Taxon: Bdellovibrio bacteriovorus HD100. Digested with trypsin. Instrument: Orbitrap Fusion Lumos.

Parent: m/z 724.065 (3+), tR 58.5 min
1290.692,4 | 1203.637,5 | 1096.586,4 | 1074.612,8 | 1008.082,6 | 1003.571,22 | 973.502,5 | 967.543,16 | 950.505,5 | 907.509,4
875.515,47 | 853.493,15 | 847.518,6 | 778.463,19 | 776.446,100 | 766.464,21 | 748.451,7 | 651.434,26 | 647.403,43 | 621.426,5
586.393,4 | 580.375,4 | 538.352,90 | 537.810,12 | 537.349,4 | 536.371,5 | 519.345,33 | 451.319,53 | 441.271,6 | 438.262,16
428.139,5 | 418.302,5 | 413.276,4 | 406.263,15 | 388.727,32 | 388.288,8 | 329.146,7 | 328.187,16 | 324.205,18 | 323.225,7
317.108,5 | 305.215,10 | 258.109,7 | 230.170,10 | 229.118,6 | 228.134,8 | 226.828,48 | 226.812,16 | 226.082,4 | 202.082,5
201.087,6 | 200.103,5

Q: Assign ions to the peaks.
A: 451.319 = y1, 538.352 = y2, 651.434 = y3, 766.464 = y4, 853.493 = y5, 967.543 = y6, 1096.586 = y7, 406.263 = b1, 519.345 = b2, 647.403 = b3, 776.446 = b4, 875.515 = b5, 1003.571 = b6, 1074.612 = b7, 748.451 = y4-H2O, 950.505 = y6-NH3, 847.518 = a5, 200.103 = QA internal, 201.087 = AE internal, 202.082 = NS internal, 228.134 = VQ internal, 229.118 = EV internal, 258.109 = QE internal, 317.108 = NSD internal, 329.146 = QAE internal, 305.215 = tag ion

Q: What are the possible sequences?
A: [TMTpro]-TLQEVQAENSDLSK[TMTpro]
Match probability: 99%

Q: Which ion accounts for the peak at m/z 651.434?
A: m/z 651.434 represents y3, namely the last 3 residues (LSK), charge 1+.

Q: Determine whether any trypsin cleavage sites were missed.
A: No missed sites.

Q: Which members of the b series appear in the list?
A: b1, b2, b3, b4, b5, b6 and b7.